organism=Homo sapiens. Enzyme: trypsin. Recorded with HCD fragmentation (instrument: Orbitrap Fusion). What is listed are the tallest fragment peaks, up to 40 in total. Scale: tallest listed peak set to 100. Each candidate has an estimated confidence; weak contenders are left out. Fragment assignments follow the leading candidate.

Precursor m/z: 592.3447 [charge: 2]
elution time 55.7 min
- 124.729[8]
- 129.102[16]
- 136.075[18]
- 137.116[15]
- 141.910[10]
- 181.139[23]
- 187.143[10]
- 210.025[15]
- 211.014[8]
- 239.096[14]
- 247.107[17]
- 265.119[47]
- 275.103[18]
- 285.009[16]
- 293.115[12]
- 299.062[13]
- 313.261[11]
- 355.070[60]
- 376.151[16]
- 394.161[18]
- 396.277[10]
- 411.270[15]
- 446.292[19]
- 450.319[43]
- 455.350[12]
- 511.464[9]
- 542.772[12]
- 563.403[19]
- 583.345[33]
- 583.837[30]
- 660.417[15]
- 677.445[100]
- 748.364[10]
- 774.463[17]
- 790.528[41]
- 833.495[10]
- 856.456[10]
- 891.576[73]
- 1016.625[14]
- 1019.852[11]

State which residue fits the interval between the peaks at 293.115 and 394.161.
The spacing comes out at 101.046. That corresponds to threonine (T), residue mass 101.048.

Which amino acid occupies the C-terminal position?
Arginine, i.e. R.

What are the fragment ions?
677.45  y5
891.58  y7
265.12  a2
450.32  y3
790.53  y6
583.35  precursor-H2O^2+
583.84  precursor-NH3^2+
181.14  y1
563.40  y4
446.29  y7^2+
275.10  b2-H2O
394.16  b3
136.08  imm. Y
376.15  b3-H2O
660.42  y5-NH3
293.12  b2
313.26  y2

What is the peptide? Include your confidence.
EYTINIHK(+4)R(+6), 0.99

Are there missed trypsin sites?
None.

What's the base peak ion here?
The ion y5 gives the peak at m/z 677.445; it corresponds to the last 5 residues (NIHKR), charge 1+.